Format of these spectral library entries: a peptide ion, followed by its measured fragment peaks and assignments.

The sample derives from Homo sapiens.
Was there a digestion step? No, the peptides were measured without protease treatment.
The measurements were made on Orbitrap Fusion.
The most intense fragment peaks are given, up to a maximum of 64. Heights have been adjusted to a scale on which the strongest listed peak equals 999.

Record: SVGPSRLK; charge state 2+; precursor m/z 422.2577
657.406	999 y6,
159.113	564 a2,
600.384	229 y5,
529.310	186,
503.331	139 y4,
640.379	133 y6-NH3,
398.216	76 int GPSR,
187.108	71 b2,
127.087	42 int GP-CO,
639.394	42 y6-H2O,
129.103	40 y1-H2O,
114.091	38,
381.189	38,
483.305	31,
472.290	30,
511.301	28,
416.227	24,
486.302	22 y4-NH3,
155.082	21 int GP,
130.087	20 y1-NH3,
485.320	20 y4-H2O,
583.359	19 y5-NH3,
324.167	19,
147.113	16 y1,
416.299	15 y3,
756.473	15 y7,
341.193	14 int PSR,
375.236	14,
466.278	14,
370.220	14,
469.278	13,
622.370	12,
512.286	11,
291.691	11 y5-H2O++,
365.702	11,
623.355	10,
242.114	10 int GPS
Est. probability: 99%

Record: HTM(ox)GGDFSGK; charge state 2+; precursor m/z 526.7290
110.072	999 H immonium,
970.436	445,
129.102	431 y1-H2O,
851.394	348 y9-CH4SO,
204.135	262 y2,
173.446	250,
750.341	233 y8-CH4SO,
915.389	228 y9,
517.724	214 precursor-H2O++,
147.113	212 y1,
291.167	210 y3,
130.086	207 y1-NH3,
877.070	206,
239.114	167 b2,
494.730	146 precursor-CH4SO++,
315.753	140,
615.222	139 b6,
315.727	134,
667.308	127 y7,
438.234	121 y4,
877.170	119,
551.222	114 b6-CH4SO,
120.081	111 F immonium,
587.123	106,
166.097	94,
891.620	93,
420.395	92,
632.372	87,
420.356	72,
494.273	71,
568.846	71,
533.210	70,
445.740	65,
401.561	64,
474.284	63,
173.437	62,
315.696	60,
315.795	58,
195.089	57,
329.696	54,
292.393	53,
167.315	44,
156.803	40,
156.413	37,
126.446	30,
121.738	30,
102.469	30,
103.181	27,
104.776	25
Est. probability: 99%

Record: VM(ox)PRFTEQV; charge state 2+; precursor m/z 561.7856
876.459	999 y7,
166.086	500,
877.424	265 b7,
859.432	263 y7-NH3,
759.380	222 int PRFTEQ,
813.429	182 b7-CH4SO,
631.322	150 int PRFTE,
785.432	124,
648.346	119,
247.112	119 b2,
777.389	100,
229.118	90 y2-NH3,
731.388	90,
1005.481	81 b8,
672.335	80,
228.135	77 y2-H2O,
841.422	66,
173.438	63,
849.428	60 a7,
603.328	58,
941.490	57 b8-CH4SO,
155.118	57,
183.113	54 b2-CH4SO,
913.497	54,
858.450	51 y7-H2O,
230.085	46,
830.454	41,
959.494	40 y8-CH4SO,
101.069	40,
819.370	39,
118.086	35 y1,
173.448	34,
977.489	31 a8,
254.161	28 int PR,
1023.488	20 y8,
882.936	19,
748.381	19 b6,
471.245	18,
423.109	17,
894.448	17,
384.205	17,
760.363	17,
862.411	17,
500.265	16 b4,
755.368	16,
502.278	15 int PRFT,
447.728	15,
423.147	15,
769.402	15,
882.824	15,
906.413	15,
613.313	14,
521.272	14,
485.251	14,
704.362	14,
798.407	13,
833.398	13,
720.387	13 a6,
703.373	13,
890.410	13,
317.818	13,
832.432	12,
684.384	12 b6-CH4SO,
189.087	12
Est. probability: 99%